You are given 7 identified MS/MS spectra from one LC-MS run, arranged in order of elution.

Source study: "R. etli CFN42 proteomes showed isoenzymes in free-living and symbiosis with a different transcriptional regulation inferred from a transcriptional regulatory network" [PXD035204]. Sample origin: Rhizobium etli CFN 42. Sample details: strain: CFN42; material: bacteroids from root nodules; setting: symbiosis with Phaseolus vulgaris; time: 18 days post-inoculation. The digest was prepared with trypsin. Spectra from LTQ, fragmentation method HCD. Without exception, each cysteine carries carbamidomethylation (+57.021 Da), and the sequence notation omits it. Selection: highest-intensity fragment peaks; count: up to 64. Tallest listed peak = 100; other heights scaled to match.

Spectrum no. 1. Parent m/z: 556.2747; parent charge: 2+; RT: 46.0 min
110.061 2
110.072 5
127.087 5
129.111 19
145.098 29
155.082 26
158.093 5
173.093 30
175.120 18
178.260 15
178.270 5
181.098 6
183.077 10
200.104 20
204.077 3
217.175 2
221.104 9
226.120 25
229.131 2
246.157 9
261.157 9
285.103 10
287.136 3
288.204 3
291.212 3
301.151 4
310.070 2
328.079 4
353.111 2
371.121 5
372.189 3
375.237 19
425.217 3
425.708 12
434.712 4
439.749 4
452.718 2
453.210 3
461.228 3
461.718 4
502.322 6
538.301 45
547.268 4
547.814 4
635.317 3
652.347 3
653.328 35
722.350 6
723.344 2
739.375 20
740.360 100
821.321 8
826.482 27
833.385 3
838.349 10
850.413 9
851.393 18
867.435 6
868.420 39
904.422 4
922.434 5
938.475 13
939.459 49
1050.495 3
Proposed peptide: ATAQSN[Deamidated]YSLR
Match confidence: near certain
Other possibilities: none
Modified residues: deamidation on N6
Precursor error: +3.9 ppm
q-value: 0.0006
Precursor neutral mass: 1110.535 Da
Order not fixed by the main ion series: A1-T2
Identified fragments: y1 at 175.120 | y2 at 288.204 | y3 at 375.237 | y4 at 538.301 | y5 at 653.328 | y6 at 740.360 | y7 at 868.420 | y7 2+ at 434.712 | y8 at 939.459 | b2 at 173.093 | b4 at 372.189 | y1-NH3 at 158.093 | y5-H2O at 635.317 | y6-H2O at 722.350 | y7-H2O at 850.413 | y7-NH3 at 851.393 | y7-H2O 2+ at 425.708 | y8-NH3 at 922.434 | y8-H2O 2+ at 461.228 | y8-NH3 2+ at 461.718 | b2-H2O at 155.082 | b3-H2O at 226.120 | a2 at 145.098 | p-H2O 2+ at 547.268 | internal AQ at 200.104 | internal AQS at 287.136 | internal TAQ at 301.151

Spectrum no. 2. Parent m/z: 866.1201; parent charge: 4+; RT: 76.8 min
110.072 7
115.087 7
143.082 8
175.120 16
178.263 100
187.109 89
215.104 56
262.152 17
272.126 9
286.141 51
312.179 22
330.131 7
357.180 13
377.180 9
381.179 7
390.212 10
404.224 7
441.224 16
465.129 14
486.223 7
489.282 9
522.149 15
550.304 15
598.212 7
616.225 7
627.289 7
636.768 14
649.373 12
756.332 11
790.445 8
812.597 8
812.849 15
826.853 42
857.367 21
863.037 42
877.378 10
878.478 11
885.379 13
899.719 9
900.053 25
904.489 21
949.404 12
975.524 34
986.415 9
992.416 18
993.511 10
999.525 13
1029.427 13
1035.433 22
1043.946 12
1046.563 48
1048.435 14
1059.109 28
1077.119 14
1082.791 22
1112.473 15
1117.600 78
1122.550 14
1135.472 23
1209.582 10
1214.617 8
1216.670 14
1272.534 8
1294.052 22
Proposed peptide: DVAAEEMQPEHHGFETPPADHSYEEADEHR selected as M+1
Match confidence: near certain
Other possibilities: none
Modified residues: none
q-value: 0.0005
Precursor neutral mass: 3460.451 Da (M+1 peak)
Order not fixed by the main ion series: D1-V2, M7-Q8, P9-H11, G13-E15, P17-D20, A26-D27
Identified fragments: y1 at 175.120 | y2 at 312.179 | y3 at 441.224 | y5 at 627.289 | y6 at 756.332 | y7 at 885.379 | y8 at 1048.435 | y9 at 1135.472 | y10 at 1272.534 | y10 2+ at 636.768 | y14 2+ at 826.853 | y15 2+ at 877.378 | y18 2+ at 1043.946 | y19 2+ at 1112.473 | y22 2+ at 1294.052 | y22 3+ at 863.037 | y24 3+ at 949.404 | y25 3+ at 992.416 | y26 3+ at 1035.433 | y27 3+ at 1059.109 | y28 3+ at 1082.791 | b2 at 215.104 | b3 at 286.141 | b4 at 357.180 | b5 at 486.223 | a2 at 187.109 | internal AA-CO at 115.087 | internal AA at 143.082 | internal AAE at 272.126 | internal AEE at 330.131 | internal PPAD at 381.179 | immonium H at 110.072

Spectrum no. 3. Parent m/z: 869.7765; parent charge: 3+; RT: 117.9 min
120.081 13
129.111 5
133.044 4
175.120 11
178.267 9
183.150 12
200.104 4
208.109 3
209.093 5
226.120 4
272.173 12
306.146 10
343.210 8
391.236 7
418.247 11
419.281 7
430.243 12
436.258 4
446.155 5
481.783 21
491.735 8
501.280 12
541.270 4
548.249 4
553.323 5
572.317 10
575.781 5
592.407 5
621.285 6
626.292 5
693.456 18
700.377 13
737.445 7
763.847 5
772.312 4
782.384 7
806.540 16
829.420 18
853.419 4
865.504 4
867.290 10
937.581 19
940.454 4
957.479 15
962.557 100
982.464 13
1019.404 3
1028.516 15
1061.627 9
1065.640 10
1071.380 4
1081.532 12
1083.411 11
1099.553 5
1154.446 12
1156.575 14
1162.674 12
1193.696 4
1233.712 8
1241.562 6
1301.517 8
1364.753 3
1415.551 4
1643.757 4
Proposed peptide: QREPDGVAEVCMATVPQALHAAVR selected as M+2
Match confidence: near certain
Other possibilities: none
Modified residues: only the fixed ones
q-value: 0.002
Precursor neutral mass: 2606.308 Da (M+2 peak)
Order not fixed by the main ion series: Q1-D5, G6-V7, A18-L19, H20-V23
Identified fragments: y1 at 175.120 | y5 at 553.323 | y7 at 737.445 | y8 at 865.504 | y9 at 962.557 | y9 2+ at 481.783 | y10 at 1061.627 | y11 at 1162.674 | y12 at 1233.712 | y13 at 1364.753 | b5 at 626.292 | b7 at 782.384 | b8 at 853.419 | b9 at 982.464 | b9 2+ at 491.735 | b10 at 1081.532 | b10 2+ at 541.270 | b11 at 1241.562 | b11 2+ at 621.285 | b15 at 1643.757 | b14-H2O 2+ at 763.847 | internal QA at 200.104 | internal PQ at 226.120 | immonium C(cam) at 133.044

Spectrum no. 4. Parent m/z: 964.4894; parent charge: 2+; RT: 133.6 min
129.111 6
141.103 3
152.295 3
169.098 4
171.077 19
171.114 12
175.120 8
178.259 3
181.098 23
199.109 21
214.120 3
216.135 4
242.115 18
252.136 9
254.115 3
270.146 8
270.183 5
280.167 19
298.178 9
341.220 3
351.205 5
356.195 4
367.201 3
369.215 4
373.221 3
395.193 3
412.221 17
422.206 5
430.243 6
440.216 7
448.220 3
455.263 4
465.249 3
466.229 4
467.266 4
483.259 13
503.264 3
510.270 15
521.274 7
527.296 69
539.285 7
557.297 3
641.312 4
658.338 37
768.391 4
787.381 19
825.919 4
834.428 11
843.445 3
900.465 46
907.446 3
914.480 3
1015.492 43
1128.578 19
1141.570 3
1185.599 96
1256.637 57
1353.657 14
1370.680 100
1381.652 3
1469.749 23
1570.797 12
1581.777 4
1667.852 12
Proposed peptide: STAPTVNAGLDLEMPGPTR selected as M+1
Match confidence: near certain
Other possibilities: none
Modified residues: none
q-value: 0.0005
Precursor neutral mass: 1926.964 Da (M+1 peak)
Order not fixed by the main ion series: S1-A3, P17-T18
Identified fragments: y1 at 175.120 | y3 at 373.221 | y4 at 430.243 | y5 at 527.296 | y6 at 658.338 | y7 at 787.381 | y8 at 900.465 | y9 at 1015.492 | y10 at 1128.578 | y11 at 1185.599 | y12 at 1256.637 | y13 at 1370.680 | y14 at 1469.749 | y15 at 1570.797 | y16 at 1667.852 | y16 2+ at 834.428 | b6 at 557.297 | y3-NH3 at 356.195 | y5-NH3 at 510.270 | y6-NH3 at 641.312 | y13-NH3 at 1353.657 | y16-NH3 2+ at 825.919 | b2-H2O at 171.077 | b3-H2O at 242.115 | b5-H2O at 440.216 | b6-H2O at 539.285 | internal AP-CO at 141.103 | internal AP at 169.098 | internal GL at 171.114 | internal PT-H2O at 181.098 | internal PT at 199.109 | internal VN at 214.120 | internal PGP at 252.136 | internal TAP at 270.146 | internal PTV-H2O at 280.167 | internal PTV at 298.178 | internal APTV at 369.215 | internal PTVN at 412.221 | internal PTVNA at 483.259

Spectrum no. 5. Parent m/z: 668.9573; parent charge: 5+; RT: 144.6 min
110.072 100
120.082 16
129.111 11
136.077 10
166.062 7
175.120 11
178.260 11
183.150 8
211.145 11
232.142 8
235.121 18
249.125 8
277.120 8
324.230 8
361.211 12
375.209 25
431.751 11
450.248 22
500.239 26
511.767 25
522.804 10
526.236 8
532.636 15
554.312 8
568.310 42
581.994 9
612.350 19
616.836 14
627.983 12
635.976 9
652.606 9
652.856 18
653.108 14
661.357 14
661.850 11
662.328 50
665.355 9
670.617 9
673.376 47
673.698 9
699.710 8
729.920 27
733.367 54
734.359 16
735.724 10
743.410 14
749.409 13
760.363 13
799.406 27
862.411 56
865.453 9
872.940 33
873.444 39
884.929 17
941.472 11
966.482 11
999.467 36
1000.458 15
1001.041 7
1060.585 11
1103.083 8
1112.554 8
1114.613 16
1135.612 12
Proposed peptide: RIPSGTHLCIPLLHFSTSPLLHEAPDQFR selected as M+1
Match confidence: near certain
Other possibilities: none
Modified residues: only the fixed ones
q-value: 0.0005
Precursor neutral mass: 3339.750 Da (M+1 peak)
Order not fixed by the main ion series: R1-T6, S16-S18, P19-L20, P25-D26, Q27-F28
Identified fragments: y1 at 175.120 | y3 at 450.248 | y5 at 662.328 | y6 at 733.367 | y7 at 862.411 | y8 at 999.467 | y8 2+ at 500.239 | y9 at 1112.554 | y11 2+ at 661.850 | y14 2+ at 799.406 | y15 2+ at 872.940 | y16 2+ at 941.472 | y16 3+ at 627.983 | y19 2+ at 1103.083 | y19 3+ at 735.724 | b6 at 612.350 | b7 at 749.409 | b7 2+ at 375.209 | b8 2+ at 431.751 | b9 2+ at 511.767 | b10 at 1135.612 | b10 2+ at 568.310 | b11 2+ at 616.836 | b12 2+ at 673.376 | b13 2+ at 729.920 | b14 3+ at 532.636 | b20 2+ at 1114.613 | b20 3+ at 743.410 | p-NH3 5+ at 665.355 | internal IP-CO at 183.150 | internal IP at 211.145 | internal IPL at 324.230 | immonium H at 110.072 | immonium F at 120.082 | y15 2+ isotope at 873.444

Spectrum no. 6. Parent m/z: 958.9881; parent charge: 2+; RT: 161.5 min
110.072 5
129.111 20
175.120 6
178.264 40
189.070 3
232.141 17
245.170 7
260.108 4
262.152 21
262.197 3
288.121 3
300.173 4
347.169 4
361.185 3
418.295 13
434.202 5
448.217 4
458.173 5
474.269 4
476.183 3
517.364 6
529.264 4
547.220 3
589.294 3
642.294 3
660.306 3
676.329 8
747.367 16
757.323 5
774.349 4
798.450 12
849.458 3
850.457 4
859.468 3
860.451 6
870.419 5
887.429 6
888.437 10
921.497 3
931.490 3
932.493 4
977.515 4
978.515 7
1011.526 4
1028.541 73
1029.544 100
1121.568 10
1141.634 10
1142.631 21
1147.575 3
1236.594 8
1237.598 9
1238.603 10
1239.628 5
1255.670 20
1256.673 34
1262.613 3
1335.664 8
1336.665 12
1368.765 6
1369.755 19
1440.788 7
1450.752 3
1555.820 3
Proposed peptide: MGATDALNLPAIGLEADSR selected as M+2
Match confidence: near certain
Other possibilities: none
Modified residues: none
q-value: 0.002
Precursor neutral mass: 1915.962 Da (M+2 peak)
Order not fixed by the main ion series: M1-G2, T4-D5, G13-E15, A16-D17
Identified fragments: y1 at 175.120 | y2 at 262.152 | y4 at 448.217 | y7 at 747.367 | y8 at 860.451 | y9 at 931.490 | y10 at 1028.541 | y11 at 1141.634 | y12 at 1255.670 | y13 at 1368.765 | b2 at 189.070 | b3 at 260.108 | b5 at 476.183 | b6 at 547.220 | b7 at 660.306 | b8 at 774.349 | b9 at 887.429 | b5-H2O at 458.173 | b7-H2O at 642.294 | b8-NH3 at 757.323 | internal ATD at 288.121 | b9 isotope at 888.437 | y9 isotope at 932.493 | y10 isotope at 1029.544 | y11 isotope at 1142.631 | y12 isotope at 1256.673

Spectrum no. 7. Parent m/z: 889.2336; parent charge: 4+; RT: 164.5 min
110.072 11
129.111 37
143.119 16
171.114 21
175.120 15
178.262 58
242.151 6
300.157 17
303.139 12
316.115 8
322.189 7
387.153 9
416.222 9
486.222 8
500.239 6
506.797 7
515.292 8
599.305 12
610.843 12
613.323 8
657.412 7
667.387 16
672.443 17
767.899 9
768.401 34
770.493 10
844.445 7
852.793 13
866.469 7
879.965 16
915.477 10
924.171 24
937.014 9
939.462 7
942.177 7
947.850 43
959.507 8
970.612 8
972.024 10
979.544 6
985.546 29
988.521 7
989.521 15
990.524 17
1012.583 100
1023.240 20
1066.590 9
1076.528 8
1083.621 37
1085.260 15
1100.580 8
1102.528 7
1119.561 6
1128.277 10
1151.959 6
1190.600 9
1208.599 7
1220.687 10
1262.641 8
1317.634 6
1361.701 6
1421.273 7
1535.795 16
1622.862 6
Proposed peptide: VAEGELLATIVTRPGQPDGSIDLHAPQDGLILTR selected as M+1
Match confidence: very likely
Other possibilities: none
Modified residues: none
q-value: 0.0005
Precursor neutral mass: 3552.905 Da (M+1 peak)
Order not fixed by the main ion series: G4-E5, T9-I10, V11-R13, P14-Q16, P17-D22, P26-D28, G29-T33
Identified fragments: y1 at 175.120 | y6 at 672.443 | y9 at 1012.583 | y9 2+ at 506.797 | y10 at 1083.621 | y11 at 1220.687 | y11 2+ at 610.843 | y12 2+ at 667.387 | y18 2+ at 959.507 | y21 2+ at 1100.580 | y24 3+ at 852.793 | y26 3+ at 924.171 | y27 2+ at 1421.273 | y27 3+ at 947.850 | y28 3+ at 985.546 | y29 3+ at 1023.240 | y31 3+ at 1085.260 | y32 3+ at 1128.277 | y33 3+ at 1151.959 | b2 at 171.114 | b3 at 300.157 | b5 at 486.222 | b6 at 599.305 | y10-NH3 at 1066.590 | b9-H2O at 866.469 | b10-H2O at 979.544 | a2 at 143.119 | internal EGE at 316.115 | internal LHA at 322.189 | internal AEGE at 387.153 | immonium H at 110.072